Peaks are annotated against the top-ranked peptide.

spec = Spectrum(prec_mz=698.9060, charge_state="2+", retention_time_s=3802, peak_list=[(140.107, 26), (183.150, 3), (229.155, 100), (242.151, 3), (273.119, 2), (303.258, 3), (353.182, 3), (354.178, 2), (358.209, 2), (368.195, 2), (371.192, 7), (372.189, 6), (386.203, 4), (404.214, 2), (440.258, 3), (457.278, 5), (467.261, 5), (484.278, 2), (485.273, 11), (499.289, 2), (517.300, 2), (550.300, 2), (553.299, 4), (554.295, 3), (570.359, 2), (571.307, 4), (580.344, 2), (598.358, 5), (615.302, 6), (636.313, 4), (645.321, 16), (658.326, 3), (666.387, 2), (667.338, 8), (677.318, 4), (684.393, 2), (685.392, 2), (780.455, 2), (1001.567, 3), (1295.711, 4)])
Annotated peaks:
- 229.16: y2
- 386.20: b5
- 485.27: b6
- 598.36: b7
- 685.39: b8
- 368.20: b5-H2O
- 467.26: b6-H2O
- 580.34: b7-H2O
- 358.21: a5
- 457.28: a6
- 570.36: a7
- 242.15: int. GK[Propionyl]
- 273.12: int. GGSA
- 353.18: int. EGK[Propionyl]-H2O
- 371.19: int. EGK[Propionyl]
- 484.28: int. LEGK[Propionyl]
Suggested sequence: LGGSAVISLEGK[Propionyl]PL
Certainty: 0.40
Not ruled out: none found

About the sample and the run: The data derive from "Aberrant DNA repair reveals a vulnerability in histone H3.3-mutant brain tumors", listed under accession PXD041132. Species of origin: Homo sapiens. The sample: strain: U2OS; material: cells (histone gel bands from total extract). Peptides were produced with trypsin as the protease. Which instrument and fragmentation? Q Exactive HF and HCD.